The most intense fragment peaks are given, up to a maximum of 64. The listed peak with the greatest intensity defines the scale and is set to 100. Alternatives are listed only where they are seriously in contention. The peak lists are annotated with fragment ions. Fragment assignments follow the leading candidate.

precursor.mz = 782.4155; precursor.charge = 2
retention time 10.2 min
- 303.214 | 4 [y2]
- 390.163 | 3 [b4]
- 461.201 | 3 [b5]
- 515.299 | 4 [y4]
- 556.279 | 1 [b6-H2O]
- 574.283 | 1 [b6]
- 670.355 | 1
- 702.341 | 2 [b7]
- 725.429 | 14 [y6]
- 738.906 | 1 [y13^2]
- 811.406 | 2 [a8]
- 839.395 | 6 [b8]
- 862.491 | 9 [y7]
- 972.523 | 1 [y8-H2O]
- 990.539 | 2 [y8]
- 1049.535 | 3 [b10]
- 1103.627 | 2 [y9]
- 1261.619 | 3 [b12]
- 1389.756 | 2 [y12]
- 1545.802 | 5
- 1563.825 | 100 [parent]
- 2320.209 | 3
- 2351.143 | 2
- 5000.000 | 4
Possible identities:
* SSSQAIQHPLPDKR 99%
Modified residues: none
Calculated monoisotopic mass: 1562.8165 Da
Bonds covered: 9 of 13
Observed mass: 1562.816 Da

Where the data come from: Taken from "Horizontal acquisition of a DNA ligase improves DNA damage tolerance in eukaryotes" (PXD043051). Species: Adineta vaga. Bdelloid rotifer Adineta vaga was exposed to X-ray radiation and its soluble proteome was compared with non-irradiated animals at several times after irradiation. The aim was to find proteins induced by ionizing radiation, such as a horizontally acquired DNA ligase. Digestion of the proteins employed trypsin. Run on timsTOF Pro.